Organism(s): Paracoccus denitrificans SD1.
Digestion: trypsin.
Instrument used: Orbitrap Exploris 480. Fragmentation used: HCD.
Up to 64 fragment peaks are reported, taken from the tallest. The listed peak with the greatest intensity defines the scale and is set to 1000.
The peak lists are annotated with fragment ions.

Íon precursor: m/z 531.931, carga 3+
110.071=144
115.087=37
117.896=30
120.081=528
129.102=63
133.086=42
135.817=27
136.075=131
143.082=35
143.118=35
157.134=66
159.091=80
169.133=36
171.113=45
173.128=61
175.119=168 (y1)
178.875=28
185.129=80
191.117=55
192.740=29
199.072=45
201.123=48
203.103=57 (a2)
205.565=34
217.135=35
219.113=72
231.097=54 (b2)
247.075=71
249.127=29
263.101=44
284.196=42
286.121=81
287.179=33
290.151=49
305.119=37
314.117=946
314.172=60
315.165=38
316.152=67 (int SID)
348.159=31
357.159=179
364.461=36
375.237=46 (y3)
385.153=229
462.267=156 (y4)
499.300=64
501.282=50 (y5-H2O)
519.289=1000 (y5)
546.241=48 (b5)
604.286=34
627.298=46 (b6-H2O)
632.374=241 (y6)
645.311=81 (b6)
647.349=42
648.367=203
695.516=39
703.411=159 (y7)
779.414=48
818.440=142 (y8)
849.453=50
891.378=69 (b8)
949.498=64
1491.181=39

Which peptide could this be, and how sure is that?
TESIDVMDALGSSIR
Reliability: very high, 99%

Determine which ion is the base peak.
The peak at m/z 519.289 comes from y5, that is, the last 5 residues (GSSIR), charge 1+.

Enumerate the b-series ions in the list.
b2, b5, b6 and b8.